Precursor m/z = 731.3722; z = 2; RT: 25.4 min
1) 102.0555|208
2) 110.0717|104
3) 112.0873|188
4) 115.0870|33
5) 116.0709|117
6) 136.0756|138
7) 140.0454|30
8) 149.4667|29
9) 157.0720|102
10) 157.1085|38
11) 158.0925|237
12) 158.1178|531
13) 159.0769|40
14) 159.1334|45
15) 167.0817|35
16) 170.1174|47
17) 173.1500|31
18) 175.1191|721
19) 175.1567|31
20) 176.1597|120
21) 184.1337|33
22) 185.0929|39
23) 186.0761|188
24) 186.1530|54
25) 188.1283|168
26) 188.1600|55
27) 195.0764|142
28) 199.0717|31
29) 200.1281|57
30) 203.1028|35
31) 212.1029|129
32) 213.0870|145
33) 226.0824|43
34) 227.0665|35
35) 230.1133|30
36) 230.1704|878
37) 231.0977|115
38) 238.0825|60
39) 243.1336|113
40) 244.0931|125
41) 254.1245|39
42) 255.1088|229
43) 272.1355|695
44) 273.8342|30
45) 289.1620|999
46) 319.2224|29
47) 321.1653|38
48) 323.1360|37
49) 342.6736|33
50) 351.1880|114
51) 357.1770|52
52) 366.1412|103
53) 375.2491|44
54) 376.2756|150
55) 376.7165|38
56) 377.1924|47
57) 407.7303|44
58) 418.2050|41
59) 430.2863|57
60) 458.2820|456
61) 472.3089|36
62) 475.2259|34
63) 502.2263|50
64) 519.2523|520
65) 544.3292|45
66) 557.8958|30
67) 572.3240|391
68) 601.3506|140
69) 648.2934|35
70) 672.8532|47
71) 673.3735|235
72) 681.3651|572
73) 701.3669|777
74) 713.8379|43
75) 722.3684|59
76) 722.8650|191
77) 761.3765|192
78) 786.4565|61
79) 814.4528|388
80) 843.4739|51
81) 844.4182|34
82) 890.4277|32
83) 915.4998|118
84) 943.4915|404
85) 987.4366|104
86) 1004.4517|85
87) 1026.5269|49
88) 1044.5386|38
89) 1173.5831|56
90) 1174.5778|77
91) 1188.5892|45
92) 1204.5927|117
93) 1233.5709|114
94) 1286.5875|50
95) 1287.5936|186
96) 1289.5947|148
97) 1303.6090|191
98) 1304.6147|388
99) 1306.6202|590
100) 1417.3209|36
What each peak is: 175.1191 (y1) | 289.1620 (y2) | 418.2050 (y3) | 519.2523 (y4) | 648.2934 (y5) | 761.3765 (y6) | 890.4277 (y7) | 458.2820 (b1) | 572.3240 (b2) | 701.3669 (b3) | 814.4528 (b4) | 407.7303 (b4^2) | 943.4915 (b5) | 1044.5386 (b6) | 1173.5831 (b7) | 157.1085 (y1-H2O) | 158.0925 (y1-NH3) | 272.1355 (y2-NH3) | 502.2263 (y4-NH3) | 987.4366 (y8-NH3) | 1026.5269 (b6-H2O) | 430.2863 (a1) | 544.3292 (a2) | 673.3735 (a3) | 786.4565 (a4) | 915.4998 (a5) | 722.3684 (p-H2O^2) | 722.8650 (p-NH3^2) | 203.1028 (int(ET-CO)) | 213.0870 (int(ET-H2O)) | 226.0824 (int(NE-H2O)) | 231.0977 (int(ET)) | 243.1336 (int(EL)) | 244.0931 (int(NE)) | 357.1770 (int(NEL)) | 102.0555 (Imm-E) | 112.0873 (Imm-R-NH3) | 230.1704 (whole tag) | 1174.5778 (b7 iso1)
Sequence: [TMT6plex]-K[Succinyl]NELETENR, very likely
Calculated monoisotopic mass: 1460.7310 Da; Precursor mass error: -0.8 ppm; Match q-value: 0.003; Neutral mass: 1460.730 Da; Residues whose order the peaks leave open: none

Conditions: Source species: Mus musculus. Sample details: strain: C57BL/6 background; material: tibialis anterior muscle; health: mixed: healthy and Duchenne muscular dystrophy models; time: 80 weeks of age; multiplexed genotypes: wild type, mdx, mdx52 (3 mice each); fraction: IEF fraction 23. Digest: trypsin. MS instrument: Q Exactive | fragmentation: HCD.